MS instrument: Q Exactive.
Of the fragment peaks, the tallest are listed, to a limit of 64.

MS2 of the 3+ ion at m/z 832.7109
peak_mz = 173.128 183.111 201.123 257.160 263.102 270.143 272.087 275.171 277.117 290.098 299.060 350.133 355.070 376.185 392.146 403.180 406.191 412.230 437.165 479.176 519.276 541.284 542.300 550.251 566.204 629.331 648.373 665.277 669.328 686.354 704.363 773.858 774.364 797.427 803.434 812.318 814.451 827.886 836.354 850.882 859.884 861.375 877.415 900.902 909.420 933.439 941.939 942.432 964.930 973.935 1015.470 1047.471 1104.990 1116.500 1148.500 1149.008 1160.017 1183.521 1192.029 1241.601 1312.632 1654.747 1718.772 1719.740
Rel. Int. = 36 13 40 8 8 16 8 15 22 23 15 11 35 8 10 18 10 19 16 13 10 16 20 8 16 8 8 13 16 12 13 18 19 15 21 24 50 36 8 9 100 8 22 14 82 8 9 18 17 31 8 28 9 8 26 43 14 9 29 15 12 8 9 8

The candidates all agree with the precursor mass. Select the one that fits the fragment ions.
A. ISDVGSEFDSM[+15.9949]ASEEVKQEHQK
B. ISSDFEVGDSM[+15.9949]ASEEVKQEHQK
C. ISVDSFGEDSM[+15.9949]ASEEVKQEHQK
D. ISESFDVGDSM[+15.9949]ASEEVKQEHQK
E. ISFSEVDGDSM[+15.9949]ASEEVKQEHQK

B, that is, ISSDFEVGDSM[+15.9949]ASEEVKQEHQK.

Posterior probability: 0.99
Ions assigned:
mz,ion
275.171,y2 +QK
412.230,y3 +H
669.328,y5 +QE
797.427,y6 +K
1241.601,y10
1312.632,y11 +A
773.858,y13 2+ +SM[+15.9949]
1718.772,y15 +GD
859.884,y15 2+
909.420,y16 2+ +V
973.935,y17 2+ +E
1047.471,y18 2+ +F
1104.990,y19 2+ +D
1148.500,y20 2+ +S
1192.029,y21 2+ +S
201.123,b2 +IS
403.180,b4 +SD
550.251,b5 +F
257.160,y2-H2O
1654.747,y15-CH4SO
827.886,y15-CH4SO 2+
850.882,y15-H2O 2+
877.415,y16-CH4SO 2+
900.902,y16-NH3 2+
941.939,y17-CH4SO 2+
964.930,y17-H2O 2+
1015.470,y18-CH4SO 2+
1116.500,y20-CH4SO 2+
1160.017,y21-CH4SO 2+
1183.521,y21-NH3 2+
183.111,b2-H2O
270.143,b3-H2O
173.128,a2
263.102,int. DF
272.087,int. SSD-H2O
277.117,int. FE
290.098,int. SSD
350.133,int. SDF
376.185,int. FEV
392.146,int. DFE
437.165,int. SSDF
479.176,int. SDFE
774.364,y13 2+ isotope
942.432,y17-CH4SO 2+ isotope
1149.008,y20 2+ isotope